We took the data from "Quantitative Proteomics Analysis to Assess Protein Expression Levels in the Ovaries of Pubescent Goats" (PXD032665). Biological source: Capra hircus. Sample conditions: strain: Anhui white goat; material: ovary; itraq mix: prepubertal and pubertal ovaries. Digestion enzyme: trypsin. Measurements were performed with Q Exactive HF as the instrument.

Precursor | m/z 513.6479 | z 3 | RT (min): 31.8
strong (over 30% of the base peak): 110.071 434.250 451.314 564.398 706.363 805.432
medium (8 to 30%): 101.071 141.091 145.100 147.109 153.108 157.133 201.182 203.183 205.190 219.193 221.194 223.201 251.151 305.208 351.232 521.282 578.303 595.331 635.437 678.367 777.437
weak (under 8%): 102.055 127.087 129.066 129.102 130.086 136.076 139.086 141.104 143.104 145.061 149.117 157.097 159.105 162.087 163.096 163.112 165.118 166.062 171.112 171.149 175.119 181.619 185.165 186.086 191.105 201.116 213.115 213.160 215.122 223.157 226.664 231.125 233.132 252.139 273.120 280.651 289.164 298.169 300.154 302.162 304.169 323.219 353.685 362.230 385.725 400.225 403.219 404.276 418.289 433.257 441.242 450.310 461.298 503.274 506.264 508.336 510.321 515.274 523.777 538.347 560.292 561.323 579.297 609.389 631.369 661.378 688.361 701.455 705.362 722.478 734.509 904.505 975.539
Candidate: (itraq8)-ESGQVVAIK(itraq8), 0.99
Molecular formula: C54[13C]14H119N17[15N]2O20 | Backbone bonds with an ion: 8 of 8 | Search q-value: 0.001 | Neutral mass: 1537.922 Da | Residues whose order the peaks leave open: none
Peak labels: 706.363 b4, 451.314 y1, 805.432 b5, 434.250 b1, 564.398 y2, 635.437 y3, 678.367 a4, 578.303 b3, 101.071 Q immonium, 521.282 b2, 777.437 a5, 734.509 y4, 904.505 b6, 503.274 b2-H2O, 273.120 internal SGQ, 560.292 b3-H2O, 102.055 E immonium, 688.361 b4-H2O, 975.539 b7